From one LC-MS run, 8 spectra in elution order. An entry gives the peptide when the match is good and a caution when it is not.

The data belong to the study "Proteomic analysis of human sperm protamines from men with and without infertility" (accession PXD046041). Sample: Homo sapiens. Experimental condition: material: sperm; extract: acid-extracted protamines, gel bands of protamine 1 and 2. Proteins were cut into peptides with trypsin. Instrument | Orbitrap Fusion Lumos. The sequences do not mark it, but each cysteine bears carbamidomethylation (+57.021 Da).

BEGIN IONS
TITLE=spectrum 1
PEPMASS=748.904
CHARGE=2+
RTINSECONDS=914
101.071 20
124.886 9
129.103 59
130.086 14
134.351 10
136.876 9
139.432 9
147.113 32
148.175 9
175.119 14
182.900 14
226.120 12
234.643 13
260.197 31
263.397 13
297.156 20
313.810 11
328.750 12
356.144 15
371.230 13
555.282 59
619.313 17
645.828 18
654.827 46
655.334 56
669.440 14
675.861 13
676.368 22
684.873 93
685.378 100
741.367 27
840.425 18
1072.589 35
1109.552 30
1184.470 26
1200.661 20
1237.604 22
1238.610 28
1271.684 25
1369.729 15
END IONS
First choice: GAPAQSCRPALQIK
Match probability: 99%
Could also be: none found
Theoretical neutral mass: 1495.7929 Da
Matched intensity: 66%
Bond coverage: 8 of 13
Precursor neutral mass: 1495.793 Da
Identified fragments:
101.071 a2
129.103 y1-H2O
130.086 y1-NH3
147.113 y1
226.120 b3
260.197 y2
297.156 b4
371.230 y3-NH3
555.282 b11(2+)
619.313 b12(2+)
669.440 y6
675.861 b13(2+)
676.368 y12-NH3(2+)
684.873 y12(2+)
685.378 y12(2+) 13C
1072.589 y9
1109.552 b11
1200.661 y10
1237.604 b12
1238.610 b12 13C
1271.684 y11

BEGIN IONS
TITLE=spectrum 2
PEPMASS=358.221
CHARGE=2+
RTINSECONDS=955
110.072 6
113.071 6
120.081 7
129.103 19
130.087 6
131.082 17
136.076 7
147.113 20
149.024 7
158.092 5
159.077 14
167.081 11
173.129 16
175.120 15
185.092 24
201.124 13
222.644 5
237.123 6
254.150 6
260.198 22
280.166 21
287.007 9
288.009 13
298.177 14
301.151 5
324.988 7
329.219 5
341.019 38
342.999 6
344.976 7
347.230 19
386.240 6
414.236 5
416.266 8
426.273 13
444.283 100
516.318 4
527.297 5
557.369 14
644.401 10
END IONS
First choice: ASIPSIK
Match probability: 95%
Could also be: none found
Theoretical neutral mass: 714.4276 Da
Matched intensity: 68%
Bond coverage: 6 of 6
Precursor neutral mass: 714.427 Da
Identified fragments:
129.103 y1-H2O
130.087 y1-NH3
131.082 a2
147.113 y1
159.077 b2
167.081 internal PS-H2O
173.129 internal SI-CO
185.092 internal PS
201.124 internal SI
222.644 y4(2+)
254.150 b3-H2O
260.198 y2
280.166 internal SIP-H2O
298.177 internal SIP
329.219 y3-H2O
347.230 y3
426.273 y4-H2O
444.283 y4
557.369 y5
644.401 y6

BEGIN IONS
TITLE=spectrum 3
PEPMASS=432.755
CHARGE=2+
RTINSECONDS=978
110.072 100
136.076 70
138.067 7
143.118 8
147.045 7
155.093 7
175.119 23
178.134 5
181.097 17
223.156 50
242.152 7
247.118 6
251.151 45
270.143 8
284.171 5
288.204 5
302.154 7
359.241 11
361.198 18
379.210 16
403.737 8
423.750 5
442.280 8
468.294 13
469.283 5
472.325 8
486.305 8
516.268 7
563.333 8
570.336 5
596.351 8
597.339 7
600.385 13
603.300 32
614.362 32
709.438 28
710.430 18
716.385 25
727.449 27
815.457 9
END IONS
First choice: unknown
Precursor neutral mass: 863.495 Da

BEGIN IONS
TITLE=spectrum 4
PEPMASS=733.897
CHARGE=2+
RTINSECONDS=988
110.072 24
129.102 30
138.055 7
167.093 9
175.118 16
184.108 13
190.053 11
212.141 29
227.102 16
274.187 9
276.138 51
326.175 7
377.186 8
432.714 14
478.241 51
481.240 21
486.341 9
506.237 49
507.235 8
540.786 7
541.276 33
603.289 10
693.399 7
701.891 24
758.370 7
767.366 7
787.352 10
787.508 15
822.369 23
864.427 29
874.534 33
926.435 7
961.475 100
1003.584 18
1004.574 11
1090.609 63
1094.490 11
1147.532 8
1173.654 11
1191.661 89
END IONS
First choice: M(ox)KTSESSTILVVR
Match probability: 99%
Could also be: none found
Theoretical neutral mass: 1465.7810 Da
Matched intensity: 39%
Bond coverage: 8 of 12
Precursor neutral mass: 1465.779 Da
Identified fragments:
175.118 y1
212.141 b2-CH4SO
274.187 y2
276.138 b2
377.186 b3
486.341 y4
787.508 y7
874.534 y8
1003.584 y9
1090.609 y10
1173.654 y11-H2O
1191.661 y11

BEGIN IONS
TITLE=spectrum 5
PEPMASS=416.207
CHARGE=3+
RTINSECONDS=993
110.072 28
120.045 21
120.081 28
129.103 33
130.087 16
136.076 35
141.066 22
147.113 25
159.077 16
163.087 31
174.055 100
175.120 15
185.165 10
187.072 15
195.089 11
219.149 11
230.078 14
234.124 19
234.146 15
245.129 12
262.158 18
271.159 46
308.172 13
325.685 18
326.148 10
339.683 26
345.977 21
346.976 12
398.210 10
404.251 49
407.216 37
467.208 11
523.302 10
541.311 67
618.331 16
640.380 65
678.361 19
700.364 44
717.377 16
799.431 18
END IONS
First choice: ADNFVSTHLDK
Match probability: 90%
Could also be: none found
Theoretical neutral mass: 1245.5990 Da
Matched intensity: 22%
Bond coverage: 4 of 10
Precursor neutral mass: 1245.599 Da
Identified fragments:
110.072 immonium H
120.081 immonium F
129.103 y1-H2O
130.087 y1-NH3
147.113 y1
159.077 a2
187.072 b2
700.364 y6
799.431 y7

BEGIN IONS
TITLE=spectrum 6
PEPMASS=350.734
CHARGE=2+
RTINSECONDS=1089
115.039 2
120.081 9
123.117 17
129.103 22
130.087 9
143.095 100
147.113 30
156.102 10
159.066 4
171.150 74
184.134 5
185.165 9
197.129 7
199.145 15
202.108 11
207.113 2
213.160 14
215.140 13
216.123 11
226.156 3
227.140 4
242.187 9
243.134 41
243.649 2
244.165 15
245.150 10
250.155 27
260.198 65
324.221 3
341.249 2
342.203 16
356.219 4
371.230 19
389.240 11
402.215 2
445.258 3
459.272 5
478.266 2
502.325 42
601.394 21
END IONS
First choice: no reliable match
Precursor neutral mass: 699.453 Da

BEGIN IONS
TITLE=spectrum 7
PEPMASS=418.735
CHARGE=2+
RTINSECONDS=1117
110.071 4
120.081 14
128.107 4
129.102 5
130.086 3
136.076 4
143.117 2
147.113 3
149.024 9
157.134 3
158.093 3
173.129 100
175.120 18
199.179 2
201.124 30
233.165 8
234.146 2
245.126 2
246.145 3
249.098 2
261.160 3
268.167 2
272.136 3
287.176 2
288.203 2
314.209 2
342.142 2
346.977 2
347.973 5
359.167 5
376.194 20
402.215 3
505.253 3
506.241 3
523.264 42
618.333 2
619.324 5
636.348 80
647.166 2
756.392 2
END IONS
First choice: SILFSNR
Match probability: 60%
Could also be: anything else (40%)
Precursor neutral mass: 835.455 Da
Identified fragments:
120.081 immonium F
158.093 y1-NH3
173.129 a2
175.120 y1
201.124 b2
233.165 internal LF-CO
261.160 internal LF
272.136 y2-NH3
314.209 b3
359.167 y3-NH3
376.194 y3
505.253 y4-H2O
506.241 y4-NH3
523.264 y4
618.333 y5-H2O
619.324 y5-NH3
636.348 y5

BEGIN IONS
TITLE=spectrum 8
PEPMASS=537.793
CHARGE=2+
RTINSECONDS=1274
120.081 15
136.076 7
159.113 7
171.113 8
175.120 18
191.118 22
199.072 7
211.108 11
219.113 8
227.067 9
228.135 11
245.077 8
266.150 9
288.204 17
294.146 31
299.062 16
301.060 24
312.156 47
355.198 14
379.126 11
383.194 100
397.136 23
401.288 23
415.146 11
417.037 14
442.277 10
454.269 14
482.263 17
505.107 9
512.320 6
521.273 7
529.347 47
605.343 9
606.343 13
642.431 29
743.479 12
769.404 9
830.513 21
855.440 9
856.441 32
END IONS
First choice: EDSTLQLLR
Match probability: 99%
Could also be: none found
Theoretical neutral mass: 1073.5717 Da
Matched intensity: 28%
Bond coverage: 7 of 8
Precursor neutral mass: 1073.571 Da
Identified fragments:
175.120 y1
227.067 b2-H2O
245.077 b2
288.204 y2
401.288 y3
415.146 b4-H2O
512.320 y4-NH3
529.347 y4
642.431 y5
743.479 y6
830.513 y7